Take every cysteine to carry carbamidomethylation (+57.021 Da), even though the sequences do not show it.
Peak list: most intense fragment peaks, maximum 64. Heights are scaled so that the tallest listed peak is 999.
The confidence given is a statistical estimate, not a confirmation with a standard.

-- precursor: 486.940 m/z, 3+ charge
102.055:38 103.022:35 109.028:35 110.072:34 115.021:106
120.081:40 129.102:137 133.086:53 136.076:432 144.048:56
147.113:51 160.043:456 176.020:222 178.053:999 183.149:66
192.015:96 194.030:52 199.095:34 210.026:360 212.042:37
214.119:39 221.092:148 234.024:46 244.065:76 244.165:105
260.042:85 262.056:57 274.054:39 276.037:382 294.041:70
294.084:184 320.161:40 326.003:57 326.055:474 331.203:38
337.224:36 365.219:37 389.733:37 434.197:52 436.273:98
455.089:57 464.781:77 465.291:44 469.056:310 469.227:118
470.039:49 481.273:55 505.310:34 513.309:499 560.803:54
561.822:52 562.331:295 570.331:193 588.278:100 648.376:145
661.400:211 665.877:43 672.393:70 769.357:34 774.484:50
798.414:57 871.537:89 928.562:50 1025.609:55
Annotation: {"y1-H2O": 129.102, "imm. Y": 136.076, "y1": 147.113, "b2": 221.092, "b3": 320.161, "y6^2+": 331.203, "internal-PGPI": 365.219, "y8^2+": 436.273, "y9^2+": 464.781, "y4": 505.310, "y10^2+": 513.309, "y11-NH3^2+": 561.822, "y5": 562.331, "y11^2+": 570.331, "b6": 588.278, "y13^2+": 648.376, "y6": 661.400, "y7": 774.484, "b8": 798.414, "y8": 871.537, "y9": 928.562, "y10": 1025.609}
Top hit: YGVNPGPIVGTTRK
Certainty: confident
Bond coverage: 11 of 13
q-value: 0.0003
Protein match: Lamina-associated polypeptide 2, isoform alpha (TMPO, P42166)
Position in protein: 127-140
Protein's organism: Homo sapiens

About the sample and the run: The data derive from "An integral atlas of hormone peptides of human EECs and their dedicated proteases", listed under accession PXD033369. Sample organism: Homo sapiens. Human ileum-derived organoids with doxycycline-inducible NEUROG3 were differentiated into enteroendocrine cells to study prohormone processing. CRISPR-Cas9 knockouts of hormone-processing proteases (PCSK1, PCSK2, PCSK1/PCSK2, CPE, CPB1 and others) were compared with parental and wild-type sibling clones by peptidomics of intracellular lysates and stimulated secretomes, in technical triplicates. Recorded for this sample: genotype: wild type. Enzyme used for proteolysis: trypsin. The instrument in this experiment was Orbitrap Exploris 480.